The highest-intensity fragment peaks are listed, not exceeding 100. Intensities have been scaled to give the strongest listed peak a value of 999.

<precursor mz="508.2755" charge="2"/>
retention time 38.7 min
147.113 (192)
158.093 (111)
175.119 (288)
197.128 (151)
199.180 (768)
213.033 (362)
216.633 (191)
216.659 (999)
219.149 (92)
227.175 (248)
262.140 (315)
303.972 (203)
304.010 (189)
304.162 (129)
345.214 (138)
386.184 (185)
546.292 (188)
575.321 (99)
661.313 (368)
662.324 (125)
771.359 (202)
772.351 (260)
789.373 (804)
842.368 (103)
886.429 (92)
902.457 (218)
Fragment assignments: y1-NH3 at 158.09, y1 at 175.12, a2 at 199.18, b2 at 227.18, y2 at 304.16, y6-H2O^2 at 386.18, y4 at 546.29, y5 at 661.31, y6-H2O at 771.36, y6-NH3 at 772.35, y6 at 789.37, y7 at 902.46
Peptide: LLQDEIER
Match confidence: 99%
Modifications: none
Formula: C43H74N12O16
Explained intensity: 54%
Cleavages seen: 6 of 7
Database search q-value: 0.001
Protein: Arginine--tRNA ligase, cytoplasmic (rars1, Q7ZVF4)
Residues: 21-28
Taxon: Danio rerio
Measured neutral mass: 1014.536 Da

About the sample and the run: The sample was taken from Danio rerio. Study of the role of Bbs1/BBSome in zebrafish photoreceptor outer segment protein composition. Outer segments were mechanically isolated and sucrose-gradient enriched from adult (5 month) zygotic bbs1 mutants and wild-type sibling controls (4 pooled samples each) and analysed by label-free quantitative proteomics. The proteins were cleaved with trypsin. How were the spectra acquired? On Q Exactive HF, using HCD.